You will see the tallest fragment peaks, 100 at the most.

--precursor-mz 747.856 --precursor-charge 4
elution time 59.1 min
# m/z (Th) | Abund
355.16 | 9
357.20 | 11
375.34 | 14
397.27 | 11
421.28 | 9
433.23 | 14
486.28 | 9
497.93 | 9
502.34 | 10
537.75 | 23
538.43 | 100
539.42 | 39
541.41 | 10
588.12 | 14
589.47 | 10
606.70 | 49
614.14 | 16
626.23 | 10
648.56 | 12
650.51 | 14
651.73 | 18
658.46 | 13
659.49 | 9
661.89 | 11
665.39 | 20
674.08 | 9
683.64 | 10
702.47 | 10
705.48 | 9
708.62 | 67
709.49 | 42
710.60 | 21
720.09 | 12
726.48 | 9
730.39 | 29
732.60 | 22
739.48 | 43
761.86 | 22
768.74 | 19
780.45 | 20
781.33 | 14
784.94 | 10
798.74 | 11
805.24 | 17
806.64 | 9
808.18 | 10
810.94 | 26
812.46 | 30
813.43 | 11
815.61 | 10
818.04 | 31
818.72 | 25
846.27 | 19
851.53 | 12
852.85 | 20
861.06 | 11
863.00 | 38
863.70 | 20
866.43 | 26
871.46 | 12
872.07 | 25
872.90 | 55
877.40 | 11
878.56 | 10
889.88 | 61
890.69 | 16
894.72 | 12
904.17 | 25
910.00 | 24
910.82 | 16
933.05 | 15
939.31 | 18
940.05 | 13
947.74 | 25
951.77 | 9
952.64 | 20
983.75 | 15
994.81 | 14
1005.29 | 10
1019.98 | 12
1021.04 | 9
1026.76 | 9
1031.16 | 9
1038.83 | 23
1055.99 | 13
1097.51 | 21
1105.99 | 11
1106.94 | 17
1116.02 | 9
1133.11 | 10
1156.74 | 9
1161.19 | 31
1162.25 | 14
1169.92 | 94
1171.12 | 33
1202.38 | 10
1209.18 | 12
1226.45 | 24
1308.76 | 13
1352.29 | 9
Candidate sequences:
1. DGTTAIVSNFGLHDFDSPYGDAGLYLSR - 98%
Bond coverage: 5 of 27; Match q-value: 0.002; Protein match: Leucine-binding protein domain-containing protein (ACA1_279470, L8H749); Organism: Acanthamoeba castellanii; Neutral mass: 2987.395 Da; Residues whose order the peaks leave open: D1-V7, S8-S17, P18-A22, Y25-R28
Identified fragments: 357.20 (y3-H2O or b4-H2O), 375.34 (y3 or b4), 538.43 (y4), 539.42 (y4 isotope), 606.70 (y11^2+), 658.46 (b7), 708.62 (y6), 889.88 (b17^2+), 1169.92 (b23^2+)

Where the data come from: Taxonomy: Acanthamoeba castellanii. Enzyme: trypsin. MS instrument: LTQ Orbitrap | fragmentation: CID. MS2 resolution: low (0.5 m/z tolerance).